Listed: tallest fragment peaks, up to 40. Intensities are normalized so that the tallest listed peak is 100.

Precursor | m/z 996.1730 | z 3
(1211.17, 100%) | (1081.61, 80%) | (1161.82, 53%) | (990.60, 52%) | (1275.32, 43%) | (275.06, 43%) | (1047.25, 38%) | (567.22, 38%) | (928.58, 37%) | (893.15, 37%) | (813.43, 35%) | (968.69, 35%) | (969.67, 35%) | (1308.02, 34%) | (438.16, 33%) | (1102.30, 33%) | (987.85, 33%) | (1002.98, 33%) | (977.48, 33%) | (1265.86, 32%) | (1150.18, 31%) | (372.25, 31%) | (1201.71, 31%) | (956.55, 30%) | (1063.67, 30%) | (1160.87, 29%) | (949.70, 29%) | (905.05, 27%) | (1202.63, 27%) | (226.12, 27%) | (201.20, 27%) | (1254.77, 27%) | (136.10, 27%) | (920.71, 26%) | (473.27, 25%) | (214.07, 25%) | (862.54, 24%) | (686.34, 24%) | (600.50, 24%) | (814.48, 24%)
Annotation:
y3	372.25
y4	473.27
y10	1081.61
y21^2	1160.87
y23^2	1275.32
y25^3	928.58
b2	275.06
b3	438.16
b4	567.22
b23^2	1308.02
y24^3 or b24^3	905.05
Imm-Y	136.10
Best match: (carb)-C(cam)AYEVTQANGKWEVLIGSTHILTPQK - 0.25

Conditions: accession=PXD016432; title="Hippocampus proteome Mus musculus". Organism: Mus musculus. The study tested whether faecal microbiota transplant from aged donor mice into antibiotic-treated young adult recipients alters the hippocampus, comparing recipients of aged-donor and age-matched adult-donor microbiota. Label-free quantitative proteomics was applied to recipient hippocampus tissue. The protease used was trypsin. For these measurements the instrument was Orbitrap Fusion ETD and fragmentation was done by HCD. Fragment m/z values are accurate only to about 0.5.